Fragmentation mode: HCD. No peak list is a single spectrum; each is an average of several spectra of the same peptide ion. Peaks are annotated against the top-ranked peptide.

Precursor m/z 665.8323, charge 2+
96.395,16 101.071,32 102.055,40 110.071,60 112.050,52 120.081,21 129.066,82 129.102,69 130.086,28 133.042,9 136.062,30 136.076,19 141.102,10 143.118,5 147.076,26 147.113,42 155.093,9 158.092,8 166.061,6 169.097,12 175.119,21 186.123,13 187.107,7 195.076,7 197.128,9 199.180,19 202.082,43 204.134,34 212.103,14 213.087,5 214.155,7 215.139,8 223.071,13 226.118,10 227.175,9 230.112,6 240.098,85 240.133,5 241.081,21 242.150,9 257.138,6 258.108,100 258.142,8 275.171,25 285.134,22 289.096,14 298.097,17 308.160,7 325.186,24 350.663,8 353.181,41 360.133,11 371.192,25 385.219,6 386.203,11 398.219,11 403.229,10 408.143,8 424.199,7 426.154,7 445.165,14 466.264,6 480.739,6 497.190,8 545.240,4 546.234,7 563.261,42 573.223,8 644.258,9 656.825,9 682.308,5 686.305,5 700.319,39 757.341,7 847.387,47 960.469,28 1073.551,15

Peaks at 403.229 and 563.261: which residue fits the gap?
For a gap of 160.032, the match is cysteine (C) with carbamidomethylation, with residue mass 160.031.

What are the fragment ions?
y(1)+ +K (147.113), y(2)+ +G (204.134), y(3)+ +A (275.171), y(4)+ +Q (403.229), y(5)+ +C[Carbamidomethyl] (563.261), y(6)+ +H (700.319), y(6)++ (350.663), y(7)+ +F (847.387), y(7)++ (424.199), y(8)+ +I (960.469), y(8)++ (480.739), y(9)+ +I (1073.551), b(2)+ +EQ (258.108), b(3)+ +I (371.192), y(1)-H2O+ (129.102), y(1)-NH3+ (130.086), y(2)-H2O+ (186.123), y(2)-NH3+ (187.107), y(3)-NH3+ (258.142), y(4)-H2O+ (385.219), y(4)-NH3+ (386.203), y(5)-NH3+ (546.234), b(2)-H2O+ (240.098), b(2)-NH3+ (241.081), b(3)-H2O+ (353.181), b(4)-H2O+ (466.264), a(1)+ (102.055), a(2)+ (230.112), precursor-H2O++ (656.825), int(AG) (129.066), int(II-CO) (199.180), int(QI-CO) (214.155), int(II) (227.175), int(QI) (242.150), int(FH-CO) (257.138), int(FH) (285.134), int(C[Carbamidomethyl]Q) (289.096), int(HC[Carbamidomethyl]) (298.097), int(C[Carbamidomethyl]QA) (360.133), int(IFH) (398.219), int(HC[Carbamidomethyl]Q) (426.154), int(FHC[Carbamidomethyl]) (445.165), int(HC[Carbamidomethyl]QA) (497.190), int(FHC[Carbamidomethyl]Q) (573.223), Imm-Q (101.071), Imm-H (110.071), Imm-F (120.081), Imm-C(cam) (133.042)

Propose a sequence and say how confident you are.
EQIIFHC[Carbamidomethyl]QAGK
Confidence: high

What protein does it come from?
Thiosulfate sulfurtransferase YgaP (ygaP, P55734), residues 58 to 68.

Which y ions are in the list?
y1, y2, y3, y4, y5, y6, y7, y8 and y9.

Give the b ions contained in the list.
b2 and b3.

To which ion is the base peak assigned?
m/z 258.108, ion b(2)+, the first 2 residues (EQ), charge 1+.